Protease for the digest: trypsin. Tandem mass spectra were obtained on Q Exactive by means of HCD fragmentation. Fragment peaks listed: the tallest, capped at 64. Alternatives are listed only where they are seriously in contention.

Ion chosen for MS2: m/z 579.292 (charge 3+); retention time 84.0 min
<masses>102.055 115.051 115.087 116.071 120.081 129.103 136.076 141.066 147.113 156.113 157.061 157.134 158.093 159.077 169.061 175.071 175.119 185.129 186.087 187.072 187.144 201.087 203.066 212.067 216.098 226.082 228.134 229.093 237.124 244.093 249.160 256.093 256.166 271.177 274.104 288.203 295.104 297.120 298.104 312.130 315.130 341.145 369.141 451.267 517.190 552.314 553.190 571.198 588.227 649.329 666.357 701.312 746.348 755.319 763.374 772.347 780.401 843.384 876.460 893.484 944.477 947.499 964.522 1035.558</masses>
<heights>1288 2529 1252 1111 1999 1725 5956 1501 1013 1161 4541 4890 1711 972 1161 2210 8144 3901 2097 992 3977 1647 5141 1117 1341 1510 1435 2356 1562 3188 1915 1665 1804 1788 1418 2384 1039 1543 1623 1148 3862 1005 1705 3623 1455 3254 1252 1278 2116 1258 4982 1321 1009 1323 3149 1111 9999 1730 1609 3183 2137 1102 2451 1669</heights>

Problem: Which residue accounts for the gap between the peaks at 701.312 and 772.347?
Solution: Between the peaks lies a gap of 71.035, matching alanine (A), for which the residue mass is 71.037.

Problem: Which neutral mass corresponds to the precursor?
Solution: M = (m/z − 1.00728) × 3 = 1734.854 Da.

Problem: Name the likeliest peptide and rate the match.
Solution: SDANEALAALNNTYIR
Match confidence: 99%
Runners-up: none found

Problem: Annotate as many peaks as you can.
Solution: {"y6": 780.401, "y1": 175.119, "immonium Y": 136.076, "b2": 203.066, "y5": 666.357, "internal-AL-CO": 157.134, "internal-AL": 185.129, "internal-ANE": 315.130, "y3": 451.267, "y4": 552.314, "internal-NE": 244.093, "y7": 893.484, "y6-NH3": 763.374, "y8": 964.522, "y2": 288.203, "internal-NN": 229.093, "a2": 175.071, "b6": 588.227, "internal-AN": 186.087, "internal-ALA": 256.166, "y2-NH3": 271.177, "b9": 843.384, "y1-NH3": 158.093, "y9": 1035.558, "b3-H2O": 256.093, "internal-EA": 201.087, "y7-NH3": 876.460, "internal-ANE-H2O": 297.120, "internal-NE-H2O": 226.082, "b5": 517.190, "internal-LN": 228.134, "b3": 274.104, "internal-NT": 216.098, "b8-NH3": 755.319, "b7": 701.312, "immonium E": 102.055, "b6-NH3": 571.198, "y5-NH3": 649.329, "b8": 772.347, "y8-NH3": 947.499, "internal-DA": 187.072, "internal-DA-CO": 159.077}

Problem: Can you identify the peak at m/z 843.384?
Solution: The identity of the m/z 843.384 peak is b9: the first 9 residues (SDANEALAA), charge 1+.